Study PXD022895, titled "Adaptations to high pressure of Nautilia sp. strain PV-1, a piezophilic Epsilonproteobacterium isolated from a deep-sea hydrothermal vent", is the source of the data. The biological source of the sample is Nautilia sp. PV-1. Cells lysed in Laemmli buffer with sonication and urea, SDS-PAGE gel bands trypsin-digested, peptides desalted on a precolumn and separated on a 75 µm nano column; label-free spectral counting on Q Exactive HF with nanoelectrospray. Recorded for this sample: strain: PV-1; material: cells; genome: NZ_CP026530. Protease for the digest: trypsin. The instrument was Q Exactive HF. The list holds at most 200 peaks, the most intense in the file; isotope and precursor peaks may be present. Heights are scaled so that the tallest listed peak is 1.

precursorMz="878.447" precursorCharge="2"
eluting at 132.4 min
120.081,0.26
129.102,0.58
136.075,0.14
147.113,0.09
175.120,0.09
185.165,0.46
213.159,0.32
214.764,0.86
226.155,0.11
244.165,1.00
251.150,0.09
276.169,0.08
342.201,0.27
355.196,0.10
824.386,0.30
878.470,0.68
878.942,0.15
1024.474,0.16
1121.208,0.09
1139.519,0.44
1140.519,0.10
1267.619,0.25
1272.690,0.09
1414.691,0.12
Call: IVEFKDFDLEFEPK, probability 90%
Elemental formula: C84H122N16O25
Monoisotopic mass: 1754.8767 Da
Intensity explained: 61%
Backbone bonds with an ion: 6 of 13
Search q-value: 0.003
Protein: D-3-phosphoglycerate dehydrogenase (serA, B9L9K8)
Order not fixed by the main ion series: I1-V2, D6-E12
Assigned peaks: 147.113 y1, 244.165 y2, 1139.519 y9, 1267.619 y10, 1414.691 y11, 213.159 b2, 342.201 b3, 129.102 y1-H2O, 226.155 y2-H2O, 355.196 y3-H2O, 185.165 a2, 276.169 FK internal, 120.081 imm. F, 1140.519 y9 isotope